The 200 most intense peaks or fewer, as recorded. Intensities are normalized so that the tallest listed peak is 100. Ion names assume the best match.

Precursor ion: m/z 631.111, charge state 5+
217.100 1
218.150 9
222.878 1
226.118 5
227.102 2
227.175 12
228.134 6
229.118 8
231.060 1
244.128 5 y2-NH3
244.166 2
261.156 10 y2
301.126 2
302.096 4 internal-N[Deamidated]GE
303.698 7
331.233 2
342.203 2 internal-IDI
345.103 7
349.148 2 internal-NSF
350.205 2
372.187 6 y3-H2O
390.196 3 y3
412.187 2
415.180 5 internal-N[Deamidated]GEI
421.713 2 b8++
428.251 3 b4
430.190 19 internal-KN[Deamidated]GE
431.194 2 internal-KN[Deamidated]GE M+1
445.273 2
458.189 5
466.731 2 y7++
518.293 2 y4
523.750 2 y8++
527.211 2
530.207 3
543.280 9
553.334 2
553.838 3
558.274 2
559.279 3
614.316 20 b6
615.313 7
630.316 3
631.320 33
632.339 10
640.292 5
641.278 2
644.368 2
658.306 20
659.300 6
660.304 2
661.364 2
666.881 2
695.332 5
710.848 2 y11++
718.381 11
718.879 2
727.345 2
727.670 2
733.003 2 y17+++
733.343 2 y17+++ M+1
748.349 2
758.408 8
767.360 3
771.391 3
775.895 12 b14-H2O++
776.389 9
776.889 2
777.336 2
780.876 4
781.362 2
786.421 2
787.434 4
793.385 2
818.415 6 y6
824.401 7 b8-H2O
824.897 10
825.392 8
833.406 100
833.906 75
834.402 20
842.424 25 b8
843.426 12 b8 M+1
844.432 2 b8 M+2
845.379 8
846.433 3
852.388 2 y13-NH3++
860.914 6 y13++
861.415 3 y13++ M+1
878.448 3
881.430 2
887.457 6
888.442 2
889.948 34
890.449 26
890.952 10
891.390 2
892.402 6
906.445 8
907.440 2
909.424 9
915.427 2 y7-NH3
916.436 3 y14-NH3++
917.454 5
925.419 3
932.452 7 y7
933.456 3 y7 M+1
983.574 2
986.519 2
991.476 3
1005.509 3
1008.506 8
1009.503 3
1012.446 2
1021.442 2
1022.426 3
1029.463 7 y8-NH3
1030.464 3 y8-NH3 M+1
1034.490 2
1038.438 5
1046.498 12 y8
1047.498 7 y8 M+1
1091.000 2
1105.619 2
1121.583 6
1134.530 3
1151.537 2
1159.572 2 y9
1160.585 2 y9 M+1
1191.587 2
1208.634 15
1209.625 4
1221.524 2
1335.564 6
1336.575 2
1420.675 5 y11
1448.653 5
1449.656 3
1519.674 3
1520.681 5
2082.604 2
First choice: ALKN[Deamidated]GEIDINSFQHYNFLNNWNKENK
Assignment confidence: probable, 95%
Mods: deamidation on N4
Formula: C141H207N39O44
Cleavages seen: 13 of 25
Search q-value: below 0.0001
Precursor neutral mass: 3150.519 Da
Order taken from the database: A1-N4, G5-E6, I7-D8, N10-Q13, H14-Y15, N16-F17, W21-N22, N25-K26

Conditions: Taxonomy: Streptococcus mutans serotype C. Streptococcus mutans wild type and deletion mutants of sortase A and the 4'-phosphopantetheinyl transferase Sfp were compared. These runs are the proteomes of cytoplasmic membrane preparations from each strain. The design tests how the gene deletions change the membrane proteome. The sample: material: cytoplasmic membrane; medium: Terleckyj defined medium; genotype: srtA deletion. Protein cleavage by trypsin. Measurements were performed with Q Exactive HF as the instrument.